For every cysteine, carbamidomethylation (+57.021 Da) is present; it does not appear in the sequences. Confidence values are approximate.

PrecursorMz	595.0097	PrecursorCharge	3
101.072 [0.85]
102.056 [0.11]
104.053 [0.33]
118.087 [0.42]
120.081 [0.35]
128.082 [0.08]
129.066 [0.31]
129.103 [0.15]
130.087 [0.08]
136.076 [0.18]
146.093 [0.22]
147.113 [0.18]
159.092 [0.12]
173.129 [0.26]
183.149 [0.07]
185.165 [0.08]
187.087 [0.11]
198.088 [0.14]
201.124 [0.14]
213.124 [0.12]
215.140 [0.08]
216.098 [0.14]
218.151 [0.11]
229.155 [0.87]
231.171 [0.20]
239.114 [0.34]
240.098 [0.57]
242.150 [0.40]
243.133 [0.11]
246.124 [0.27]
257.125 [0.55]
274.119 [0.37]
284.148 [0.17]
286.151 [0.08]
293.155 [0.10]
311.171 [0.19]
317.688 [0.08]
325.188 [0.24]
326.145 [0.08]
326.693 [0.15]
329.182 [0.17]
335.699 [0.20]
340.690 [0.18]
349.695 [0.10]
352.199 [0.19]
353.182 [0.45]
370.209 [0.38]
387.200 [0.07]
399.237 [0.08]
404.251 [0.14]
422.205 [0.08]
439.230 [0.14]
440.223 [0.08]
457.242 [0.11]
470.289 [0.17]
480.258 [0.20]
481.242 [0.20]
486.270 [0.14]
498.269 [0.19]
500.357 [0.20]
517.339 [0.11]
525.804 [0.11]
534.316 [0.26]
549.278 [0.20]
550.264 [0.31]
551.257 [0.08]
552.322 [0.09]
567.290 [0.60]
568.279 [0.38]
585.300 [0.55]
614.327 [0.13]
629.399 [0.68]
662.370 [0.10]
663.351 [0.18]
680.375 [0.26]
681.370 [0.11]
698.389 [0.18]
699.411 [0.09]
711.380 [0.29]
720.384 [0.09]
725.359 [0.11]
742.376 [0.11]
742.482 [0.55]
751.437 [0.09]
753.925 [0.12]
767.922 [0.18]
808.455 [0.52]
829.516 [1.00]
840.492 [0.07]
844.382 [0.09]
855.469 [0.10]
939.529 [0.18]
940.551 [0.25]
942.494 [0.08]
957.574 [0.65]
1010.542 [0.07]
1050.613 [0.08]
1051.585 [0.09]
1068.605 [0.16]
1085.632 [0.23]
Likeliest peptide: QQIQSIQQSIERLLV
Confidence in the match: 99%
Close rivals: none
PTMs: none
Elemental formula: C77H135N23O25
Theoretical neutral mass: 1781.9999 Da
Precursor mass error: +4.1 ppm
Intensity explained: 60%
Protein match: NHP2-like protein 1 (SNU13, P55769)
Observed mass: 1782.007 Da
Residues whose order the peaks leave open: none
Fragment annotation: 101.072 a1; 102.056 immonium E; 118.087 y1; 173.129 internal-SI-CO; 198.088 internal-QS-H2O; 201.124 internal-SI; 215.140 internal-IE-CO; 216.098 internal-QS; 231.171 y2; 239.114 b2-H2O; 240.098 b2-NH3; 242.150 internal-QI; 243.133 internal-IE; 257.125 b2; 286.151 internal-ER; 311.171 internal-IQS-H2O; 329.182 internal-IQS; 352.199 b3-H2O; 353.182 b3-NH3; 370.209 b3; 399.237 internal-IER; 457.242 internal-QIQS; 470.289 y8-H2O(2+); 480.258 b4-H2O; 481.242 b4-NH3; 486.270 internal-SIER; 498.269 b4; 500.357 y4; 534.316 y9-H2O(2+); 552.322 y14(3+); 567.290 b5-H2O; 568.279 b5-NH3; 585.300 b5; 629.399 y5; 680.375 b6-H2O; 698.389 b6; 711.380 b12-H2O(2+); 720.384 b12(2+); 742.482 y6; 767.922 b13-H2O(2+); 829.516 y7; 940.551 y8-NH3; 957.574 y8; 1068.605 y9-NH3; 1085.632 y9

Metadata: Sample from Homo sapiens. Conditions of this sample: material: colorectal tissue, microdissected cells (FFPE); clinical group: adenoma. Fragment ions were generated by HCD.